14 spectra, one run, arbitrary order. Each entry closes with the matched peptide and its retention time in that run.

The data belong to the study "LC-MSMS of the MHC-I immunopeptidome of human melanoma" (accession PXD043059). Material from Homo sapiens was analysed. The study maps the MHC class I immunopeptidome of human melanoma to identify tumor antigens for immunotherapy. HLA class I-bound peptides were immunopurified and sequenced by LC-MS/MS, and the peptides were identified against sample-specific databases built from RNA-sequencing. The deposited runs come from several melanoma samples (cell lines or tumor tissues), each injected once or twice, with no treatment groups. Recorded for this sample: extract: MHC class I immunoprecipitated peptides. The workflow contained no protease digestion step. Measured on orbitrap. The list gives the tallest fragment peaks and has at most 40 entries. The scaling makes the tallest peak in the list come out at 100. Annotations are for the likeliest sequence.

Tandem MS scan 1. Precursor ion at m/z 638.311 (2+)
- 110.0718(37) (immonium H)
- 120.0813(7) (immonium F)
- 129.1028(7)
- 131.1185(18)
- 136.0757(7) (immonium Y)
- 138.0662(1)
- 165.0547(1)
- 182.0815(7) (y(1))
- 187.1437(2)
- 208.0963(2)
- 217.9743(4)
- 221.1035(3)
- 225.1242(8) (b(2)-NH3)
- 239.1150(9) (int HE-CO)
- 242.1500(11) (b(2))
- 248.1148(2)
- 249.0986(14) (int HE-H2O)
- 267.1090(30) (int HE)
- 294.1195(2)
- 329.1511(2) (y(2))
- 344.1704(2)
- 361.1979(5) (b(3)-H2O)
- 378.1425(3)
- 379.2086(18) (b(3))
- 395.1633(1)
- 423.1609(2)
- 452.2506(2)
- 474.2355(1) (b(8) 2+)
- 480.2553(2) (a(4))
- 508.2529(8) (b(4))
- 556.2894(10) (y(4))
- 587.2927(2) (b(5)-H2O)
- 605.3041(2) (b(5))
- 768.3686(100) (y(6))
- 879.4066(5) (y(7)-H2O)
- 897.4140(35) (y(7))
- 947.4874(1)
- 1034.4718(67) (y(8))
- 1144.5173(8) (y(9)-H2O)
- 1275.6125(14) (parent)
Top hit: LQHEPDRAFY, high, 99%
Elution time: 42.0 minutes

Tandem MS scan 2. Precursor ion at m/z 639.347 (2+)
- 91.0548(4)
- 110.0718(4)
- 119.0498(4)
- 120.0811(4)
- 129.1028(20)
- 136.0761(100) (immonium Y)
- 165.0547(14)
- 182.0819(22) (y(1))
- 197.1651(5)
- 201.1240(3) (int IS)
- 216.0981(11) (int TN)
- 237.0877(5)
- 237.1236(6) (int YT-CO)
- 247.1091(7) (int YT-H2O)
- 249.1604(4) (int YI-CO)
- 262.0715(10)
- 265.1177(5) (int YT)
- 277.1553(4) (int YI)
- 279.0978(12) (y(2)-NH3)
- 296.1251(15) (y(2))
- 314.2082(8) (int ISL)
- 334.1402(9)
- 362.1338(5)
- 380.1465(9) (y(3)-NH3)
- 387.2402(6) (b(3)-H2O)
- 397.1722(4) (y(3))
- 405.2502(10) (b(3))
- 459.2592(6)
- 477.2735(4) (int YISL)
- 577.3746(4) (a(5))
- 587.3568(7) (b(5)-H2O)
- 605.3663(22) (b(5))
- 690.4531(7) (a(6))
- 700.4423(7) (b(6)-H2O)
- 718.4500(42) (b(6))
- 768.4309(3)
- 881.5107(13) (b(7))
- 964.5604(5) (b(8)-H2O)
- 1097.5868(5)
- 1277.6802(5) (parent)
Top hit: KYISLIYTNY, high, 99%
Elution time: 75.1 minutes

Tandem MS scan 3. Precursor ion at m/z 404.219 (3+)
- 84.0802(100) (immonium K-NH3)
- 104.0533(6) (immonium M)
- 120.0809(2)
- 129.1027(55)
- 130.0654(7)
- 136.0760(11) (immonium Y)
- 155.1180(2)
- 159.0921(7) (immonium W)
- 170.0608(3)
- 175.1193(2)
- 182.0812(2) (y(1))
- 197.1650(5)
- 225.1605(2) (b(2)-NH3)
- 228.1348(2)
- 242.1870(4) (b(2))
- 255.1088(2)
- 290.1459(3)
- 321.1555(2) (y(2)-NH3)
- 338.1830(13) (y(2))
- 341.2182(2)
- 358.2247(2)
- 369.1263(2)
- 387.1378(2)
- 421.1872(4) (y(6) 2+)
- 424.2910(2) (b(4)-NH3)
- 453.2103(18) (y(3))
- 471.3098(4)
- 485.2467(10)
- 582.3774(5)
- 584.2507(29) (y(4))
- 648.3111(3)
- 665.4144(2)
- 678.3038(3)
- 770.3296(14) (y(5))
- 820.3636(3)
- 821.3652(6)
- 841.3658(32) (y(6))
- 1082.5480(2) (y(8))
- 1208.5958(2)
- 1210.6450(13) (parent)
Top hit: KIKAWMDRY, high, 99%
Elution time: 42.7 minutes

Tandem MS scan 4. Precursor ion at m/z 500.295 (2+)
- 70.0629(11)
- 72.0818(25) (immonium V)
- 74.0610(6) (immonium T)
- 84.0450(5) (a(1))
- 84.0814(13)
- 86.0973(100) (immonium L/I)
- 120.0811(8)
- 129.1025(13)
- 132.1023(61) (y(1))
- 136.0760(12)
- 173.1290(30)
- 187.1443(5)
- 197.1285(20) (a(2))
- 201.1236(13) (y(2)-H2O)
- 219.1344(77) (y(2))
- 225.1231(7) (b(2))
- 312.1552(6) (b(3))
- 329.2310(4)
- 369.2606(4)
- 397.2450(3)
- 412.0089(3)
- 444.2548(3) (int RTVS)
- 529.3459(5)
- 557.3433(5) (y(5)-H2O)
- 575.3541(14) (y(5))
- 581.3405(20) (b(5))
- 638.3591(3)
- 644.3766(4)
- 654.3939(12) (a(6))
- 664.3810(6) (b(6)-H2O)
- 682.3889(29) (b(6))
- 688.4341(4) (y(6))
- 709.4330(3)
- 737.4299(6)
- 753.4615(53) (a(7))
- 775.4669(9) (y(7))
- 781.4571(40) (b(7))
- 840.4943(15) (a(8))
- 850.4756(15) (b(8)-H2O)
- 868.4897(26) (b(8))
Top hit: [Gln->pyro-Glu]-QLSLRTVSL, high, 99%
Elution time: 88.4 minutes

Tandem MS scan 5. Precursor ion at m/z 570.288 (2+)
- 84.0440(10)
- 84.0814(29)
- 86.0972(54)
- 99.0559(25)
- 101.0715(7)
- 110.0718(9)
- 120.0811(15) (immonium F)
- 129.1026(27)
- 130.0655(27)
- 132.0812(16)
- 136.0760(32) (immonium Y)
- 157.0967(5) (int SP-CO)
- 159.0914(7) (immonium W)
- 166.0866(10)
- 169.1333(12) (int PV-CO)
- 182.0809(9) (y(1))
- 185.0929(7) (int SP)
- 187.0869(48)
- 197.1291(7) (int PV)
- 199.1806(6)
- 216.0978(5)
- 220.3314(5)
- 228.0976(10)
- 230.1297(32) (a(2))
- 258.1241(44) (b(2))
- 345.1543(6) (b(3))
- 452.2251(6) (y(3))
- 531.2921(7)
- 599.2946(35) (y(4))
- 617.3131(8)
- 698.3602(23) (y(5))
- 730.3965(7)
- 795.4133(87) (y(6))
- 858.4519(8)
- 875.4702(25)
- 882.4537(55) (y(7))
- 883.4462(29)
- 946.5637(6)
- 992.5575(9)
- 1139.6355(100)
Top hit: AWSPVFRNY, high, 99%
Elution time: 69.0 minutes

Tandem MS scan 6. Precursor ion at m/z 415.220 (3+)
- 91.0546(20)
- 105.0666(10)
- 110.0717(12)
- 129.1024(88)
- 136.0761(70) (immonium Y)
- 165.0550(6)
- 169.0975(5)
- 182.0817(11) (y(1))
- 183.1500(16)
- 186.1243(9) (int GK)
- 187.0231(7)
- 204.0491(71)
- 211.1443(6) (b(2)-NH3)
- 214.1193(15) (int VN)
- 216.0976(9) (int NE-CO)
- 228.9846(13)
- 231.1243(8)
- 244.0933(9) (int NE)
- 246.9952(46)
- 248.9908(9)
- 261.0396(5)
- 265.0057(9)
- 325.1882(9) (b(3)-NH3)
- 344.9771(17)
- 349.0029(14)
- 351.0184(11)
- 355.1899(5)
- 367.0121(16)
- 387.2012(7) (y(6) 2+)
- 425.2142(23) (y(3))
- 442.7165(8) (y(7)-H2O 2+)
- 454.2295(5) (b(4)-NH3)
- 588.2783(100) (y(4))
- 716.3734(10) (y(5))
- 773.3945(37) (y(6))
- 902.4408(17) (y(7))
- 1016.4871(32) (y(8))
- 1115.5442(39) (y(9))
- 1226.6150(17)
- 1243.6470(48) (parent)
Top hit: KVNEGKYRSY, high, 99%
Elution time: 24.1 minutes

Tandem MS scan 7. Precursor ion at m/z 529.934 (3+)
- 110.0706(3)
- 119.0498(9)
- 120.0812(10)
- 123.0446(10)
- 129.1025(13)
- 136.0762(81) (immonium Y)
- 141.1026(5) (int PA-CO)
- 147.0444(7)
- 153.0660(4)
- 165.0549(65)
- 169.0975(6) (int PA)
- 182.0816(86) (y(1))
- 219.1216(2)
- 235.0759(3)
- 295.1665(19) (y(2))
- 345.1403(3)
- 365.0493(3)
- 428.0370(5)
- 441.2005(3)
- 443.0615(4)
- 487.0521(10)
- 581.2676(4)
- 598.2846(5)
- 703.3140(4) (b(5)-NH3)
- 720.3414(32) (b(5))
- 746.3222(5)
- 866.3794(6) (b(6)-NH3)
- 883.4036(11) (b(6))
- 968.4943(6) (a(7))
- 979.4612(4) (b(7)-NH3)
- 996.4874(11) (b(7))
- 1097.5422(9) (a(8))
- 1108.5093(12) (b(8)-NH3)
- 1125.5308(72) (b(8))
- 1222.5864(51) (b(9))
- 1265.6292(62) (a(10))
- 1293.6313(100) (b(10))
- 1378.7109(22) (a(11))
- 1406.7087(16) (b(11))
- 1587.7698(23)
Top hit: RYREDYIEPALY, high, 99%
Elution time: 61.8 minutes

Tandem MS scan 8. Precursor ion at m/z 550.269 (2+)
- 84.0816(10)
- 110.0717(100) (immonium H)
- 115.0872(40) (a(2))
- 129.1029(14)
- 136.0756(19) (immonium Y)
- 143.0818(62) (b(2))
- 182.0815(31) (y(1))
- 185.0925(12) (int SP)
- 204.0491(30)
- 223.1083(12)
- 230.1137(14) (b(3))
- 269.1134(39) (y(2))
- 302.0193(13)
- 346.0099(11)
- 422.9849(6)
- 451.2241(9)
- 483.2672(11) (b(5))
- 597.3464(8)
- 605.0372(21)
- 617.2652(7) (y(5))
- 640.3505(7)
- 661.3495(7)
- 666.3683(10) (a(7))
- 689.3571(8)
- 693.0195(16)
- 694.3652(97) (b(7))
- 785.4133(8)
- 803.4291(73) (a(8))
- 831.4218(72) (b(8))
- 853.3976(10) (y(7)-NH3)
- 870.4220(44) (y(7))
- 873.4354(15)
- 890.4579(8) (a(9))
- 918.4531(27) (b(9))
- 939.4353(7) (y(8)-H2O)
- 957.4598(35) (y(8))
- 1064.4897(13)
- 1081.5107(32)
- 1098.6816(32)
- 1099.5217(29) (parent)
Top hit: AASPRPNHSY, high, 99%
Elution time: 22.3 minutes

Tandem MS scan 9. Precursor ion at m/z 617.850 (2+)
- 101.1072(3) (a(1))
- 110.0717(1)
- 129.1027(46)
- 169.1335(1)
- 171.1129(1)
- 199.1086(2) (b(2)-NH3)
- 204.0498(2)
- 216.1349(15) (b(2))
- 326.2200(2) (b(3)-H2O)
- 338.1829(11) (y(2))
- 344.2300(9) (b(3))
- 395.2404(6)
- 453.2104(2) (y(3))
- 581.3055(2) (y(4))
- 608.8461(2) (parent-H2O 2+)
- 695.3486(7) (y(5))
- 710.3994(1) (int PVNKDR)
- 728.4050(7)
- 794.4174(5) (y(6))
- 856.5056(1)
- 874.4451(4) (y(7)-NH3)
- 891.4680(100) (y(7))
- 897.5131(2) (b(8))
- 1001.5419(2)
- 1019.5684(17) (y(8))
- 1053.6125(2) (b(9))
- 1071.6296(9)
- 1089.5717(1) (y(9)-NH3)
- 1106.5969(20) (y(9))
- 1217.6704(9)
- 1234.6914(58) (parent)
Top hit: KSKPVNKDRY, high, 99%
Elution time: 15.1 minutes

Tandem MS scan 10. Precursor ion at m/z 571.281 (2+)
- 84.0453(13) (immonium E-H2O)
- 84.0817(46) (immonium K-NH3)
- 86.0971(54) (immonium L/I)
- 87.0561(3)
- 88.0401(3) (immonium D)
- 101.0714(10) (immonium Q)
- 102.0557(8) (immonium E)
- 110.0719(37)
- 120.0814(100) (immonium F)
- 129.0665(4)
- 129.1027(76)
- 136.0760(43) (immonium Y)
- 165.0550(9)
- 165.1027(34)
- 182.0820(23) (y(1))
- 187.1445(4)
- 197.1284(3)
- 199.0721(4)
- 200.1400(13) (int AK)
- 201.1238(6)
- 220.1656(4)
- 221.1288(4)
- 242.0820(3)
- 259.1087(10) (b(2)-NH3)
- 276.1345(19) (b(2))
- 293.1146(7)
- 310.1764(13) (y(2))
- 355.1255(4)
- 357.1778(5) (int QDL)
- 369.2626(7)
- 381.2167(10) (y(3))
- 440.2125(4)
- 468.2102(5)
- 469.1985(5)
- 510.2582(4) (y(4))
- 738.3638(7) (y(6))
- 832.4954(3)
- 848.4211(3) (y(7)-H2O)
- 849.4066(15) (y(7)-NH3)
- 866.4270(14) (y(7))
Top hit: FQQDLEAKY, high, 99%
Elution time: 48.3 minutes

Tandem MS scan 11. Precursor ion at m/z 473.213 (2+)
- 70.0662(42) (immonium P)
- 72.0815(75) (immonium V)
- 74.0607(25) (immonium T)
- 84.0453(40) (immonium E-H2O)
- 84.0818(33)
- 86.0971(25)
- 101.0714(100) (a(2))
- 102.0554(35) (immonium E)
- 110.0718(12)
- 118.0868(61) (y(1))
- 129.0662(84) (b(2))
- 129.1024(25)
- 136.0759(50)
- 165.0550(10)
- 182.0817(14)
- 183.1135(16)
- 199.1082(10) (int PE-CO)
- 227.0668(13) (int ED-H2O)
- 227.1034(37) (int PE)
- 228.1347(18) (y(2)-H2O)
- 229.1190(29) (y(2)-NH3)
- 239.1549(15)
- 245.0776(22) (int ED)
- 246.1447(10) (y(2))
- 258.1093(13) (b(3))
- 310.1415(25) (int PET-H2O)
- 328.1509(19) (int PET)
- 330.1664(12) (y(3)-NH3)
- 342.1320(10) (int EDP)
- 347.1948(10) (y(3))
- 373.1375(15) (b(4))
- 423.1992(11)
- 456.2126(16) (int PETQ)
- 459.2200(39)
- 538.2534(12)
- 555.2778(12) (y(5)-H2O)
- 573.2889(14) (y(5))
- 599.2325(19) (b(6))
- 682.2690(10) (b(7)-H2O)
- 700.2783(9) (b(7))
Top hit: GAEDPETQV, high, 99%
Elution time: 37.5 minutes

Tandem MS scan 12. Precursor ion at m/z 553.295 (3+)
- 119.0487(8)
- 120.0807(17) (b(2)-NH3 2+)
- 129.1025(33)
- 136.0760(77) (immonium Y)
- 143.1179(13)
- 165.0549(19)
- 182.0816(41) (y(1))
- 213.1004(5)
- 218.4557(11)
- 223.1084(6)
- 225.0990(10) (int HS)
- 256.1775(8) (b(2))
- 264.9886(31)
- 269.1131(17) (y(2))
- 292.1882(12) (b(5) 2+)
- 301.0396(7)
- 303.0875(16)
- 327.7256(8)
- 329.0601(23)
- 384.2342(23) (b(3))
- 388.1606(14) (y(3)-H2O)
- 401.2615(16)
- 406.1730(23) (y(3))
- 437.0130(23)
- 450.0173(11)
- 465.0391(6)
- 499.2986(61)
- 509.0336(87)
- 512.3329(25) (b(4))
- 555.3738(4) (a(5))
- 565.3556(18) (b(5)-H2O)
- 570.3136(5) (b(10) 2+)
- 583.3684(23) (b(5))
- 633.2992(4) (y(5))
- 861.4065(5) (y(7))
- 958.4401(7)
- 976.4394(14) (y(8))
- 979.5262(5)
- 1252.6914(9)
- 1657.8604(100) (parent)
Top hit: RVQKAVDDLNLHSY, high, 99%
Elution time: 47.4 minutes

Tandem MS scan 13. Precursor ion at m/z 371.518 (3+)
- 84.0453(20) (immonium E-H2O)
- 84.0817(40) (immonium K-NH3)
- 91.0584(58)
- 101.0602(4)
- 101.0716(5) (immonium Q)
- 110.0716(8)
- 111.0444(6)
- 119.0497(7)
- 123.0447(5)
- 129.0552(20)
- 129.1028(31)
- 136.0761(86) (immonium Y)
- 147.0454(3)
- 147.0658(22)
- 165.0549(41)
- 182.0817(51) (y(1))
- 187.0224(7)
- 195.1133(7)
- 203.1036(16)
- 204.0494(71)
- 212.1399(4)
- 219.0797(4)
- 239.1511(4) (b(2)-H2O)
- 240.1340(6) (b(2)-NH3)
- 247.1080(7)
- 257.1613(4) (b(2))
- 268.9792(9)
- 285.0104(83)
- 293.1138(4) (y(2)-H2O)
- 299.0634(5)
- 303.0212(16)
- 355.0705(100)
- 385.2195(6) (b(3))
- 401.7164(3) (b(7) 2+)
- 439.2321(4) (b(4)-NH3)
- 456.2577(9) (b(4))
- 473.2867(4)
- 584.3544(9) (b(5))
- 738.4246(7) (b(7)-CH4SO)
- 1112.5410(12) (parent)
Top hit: KQQAKM[Oxidation]AEY, high, 99%
Elution time: 17.4 minutes

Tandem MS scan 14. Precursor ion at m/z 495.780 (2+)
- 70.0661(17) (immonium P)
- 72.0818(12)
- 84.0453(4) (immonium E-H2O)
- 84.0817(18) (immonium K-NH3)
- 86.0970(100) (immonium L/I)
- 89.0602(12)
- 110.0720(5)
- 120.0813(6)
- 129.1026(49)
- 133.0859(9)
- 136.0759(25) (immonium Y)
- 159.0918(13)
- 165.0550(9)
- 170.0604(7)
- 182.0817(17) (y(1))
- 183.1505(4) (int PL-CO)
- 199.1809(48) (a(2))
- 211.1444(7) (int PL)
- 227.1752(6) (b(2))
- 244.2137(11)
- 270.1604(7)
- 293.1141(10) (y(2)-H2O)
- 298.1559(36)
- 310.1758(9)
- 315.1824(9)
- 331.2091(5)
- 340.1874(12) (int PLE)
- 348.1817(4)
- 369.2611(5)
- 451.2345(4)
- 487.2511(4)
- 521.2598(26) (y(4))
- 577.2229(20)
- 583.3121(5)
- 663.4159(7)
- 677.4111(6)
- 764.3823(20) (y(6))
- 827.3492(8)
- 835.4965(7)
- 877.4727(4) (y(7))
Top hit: LIDKPLEY, high, 99%
Elution time: 55.4 minutes